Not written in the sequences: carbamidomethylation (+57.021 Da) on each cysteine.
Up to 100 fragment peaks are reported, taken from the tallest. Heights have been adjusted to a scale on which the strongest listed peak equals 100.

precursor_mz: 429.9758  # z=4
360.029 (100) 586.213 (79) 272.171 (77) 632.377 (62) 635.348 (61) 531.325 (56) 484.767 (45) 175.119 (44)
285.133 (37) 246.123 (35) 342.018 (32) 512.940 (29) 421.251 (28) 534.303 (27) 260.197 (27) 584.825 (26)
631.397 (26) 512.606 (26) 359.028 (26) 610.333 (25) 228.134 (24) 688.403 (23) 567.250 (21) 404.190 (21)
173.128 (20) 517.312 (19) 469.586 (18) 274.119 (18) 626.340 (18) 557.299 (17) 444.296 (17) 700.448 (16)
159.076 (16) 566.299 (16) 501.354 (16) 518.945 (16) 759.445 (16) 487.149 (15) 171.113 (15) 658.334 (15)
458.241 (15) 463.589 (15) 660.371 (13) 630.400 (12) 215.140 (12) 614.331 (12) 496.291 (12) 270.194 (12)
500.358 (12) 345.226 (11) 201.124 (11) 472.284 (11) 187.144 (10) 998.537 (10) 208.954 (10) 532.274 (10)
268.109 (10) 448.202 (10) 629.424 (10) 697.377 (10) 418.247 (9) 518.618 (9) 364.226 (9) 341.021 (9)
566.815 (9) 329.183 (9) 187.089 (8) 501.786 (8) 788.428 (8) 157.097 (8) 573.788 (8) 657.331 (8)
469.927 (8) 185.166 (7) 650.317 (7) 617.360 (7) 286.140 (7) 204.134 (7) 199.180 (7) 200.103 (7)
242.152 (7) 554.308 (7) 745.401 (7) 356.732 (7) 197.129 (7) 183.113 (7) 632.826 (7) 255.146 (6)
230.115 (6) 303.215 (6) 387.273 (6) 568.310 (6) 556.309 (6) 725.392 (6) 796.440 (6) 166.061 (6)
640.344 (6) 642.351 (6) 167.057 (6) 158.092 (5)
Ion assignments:
y1 +R: 175.119
y2 +P: 272.171
y4 +GE: 458.241
y7 +PGL: 725.392
y9^2+ +SR: 484.767
y10^2+ +V: 534.303
y11^2+ +T: 584.825
y12^2+ +T: 635.348
y13^3+ +H: 469.586
y14^3+ +F: 518.618
b3 +YFH: 448.202
b10^2+: 573.788
y1-17: 158.092
y2-17: 255.146
y6-18: 610.333
y12-18^2+: 626.340
b12-17^2+: 650.317
int(GLG): 228.134
Candidate sequences:
* YFHTTVSRPGLGEPR, almost certain, 99%
Modified residues: none
Elemental formula: C77H117N23O22
Calculated monoisotopic mass: 1715.8744 Da
Cleavages seen: 11 of 14
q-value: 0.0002
Observed mass: 1715.874 Da
Residues the ladder does not order: S7-R8, P9-G10, G12-E13

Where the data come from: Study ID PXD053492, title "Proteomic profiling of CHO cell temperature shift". The sample derives from Cricetulus griseus. The sample: strain: CHO-K1 (monoclonal antibody producing); material: cells; medium: SFM-II; treatment: 37 °C (no shift). Digested with trypsin. The measurements used Orbitrap Eclipse as the mass spectrometer and HCD for fragmentation.